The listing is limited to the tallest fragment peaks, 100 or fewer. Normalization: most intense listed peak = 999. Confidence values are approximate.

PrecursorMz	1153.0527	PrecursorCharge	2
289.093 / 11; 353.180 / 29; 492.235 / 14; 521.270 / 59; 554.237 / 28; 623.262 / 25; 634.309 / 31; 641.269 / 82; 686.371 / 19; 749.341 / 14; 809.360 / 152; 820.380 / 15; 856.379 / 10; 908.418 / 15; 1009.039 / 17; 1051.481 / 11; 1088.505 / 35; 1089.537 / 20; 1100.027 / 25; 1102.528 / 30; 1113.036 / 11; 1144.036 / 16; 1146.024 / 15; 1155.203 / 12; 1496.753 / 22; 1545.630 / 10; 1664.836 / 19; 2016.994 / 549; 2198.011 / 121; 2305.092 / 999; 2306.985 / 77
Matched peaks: 289.093 b2+, 353.180 PPAS internal, 492.235 y6+, 521.270 PPASPA internal, 554.237 b5+, 623.262 b6-H2O+, 634.309 y8+, 641.269 b6+, 749.341 y9+, 809.360 b8+, 820.380 y10+, 1089.537 y13+, 1102.528 b11+, 1144.036 p-H2O++, 1496.753 y17+, 1664.836 y19+, 2016.994 y23+, 2305.092 p+
Interpretation: [+57.0215]-C[+57.0215]APPASPAPPVNPATADAAGSGSGK
Reliability: 40%
Could also be: none of these, probability 60%

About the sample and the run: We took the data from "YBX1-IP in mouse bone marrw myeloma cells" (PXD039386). Material from Mus musculus was analysed. Sample details: material: bone marrow myeloma cells; treatment: immunoprecipitation with anti-YBX1 antibody; extract: YBX1 immunoprecipitate, in-gel trypsin digest. enzyme=trypsin. Acquired on Q Exactive HF with CID.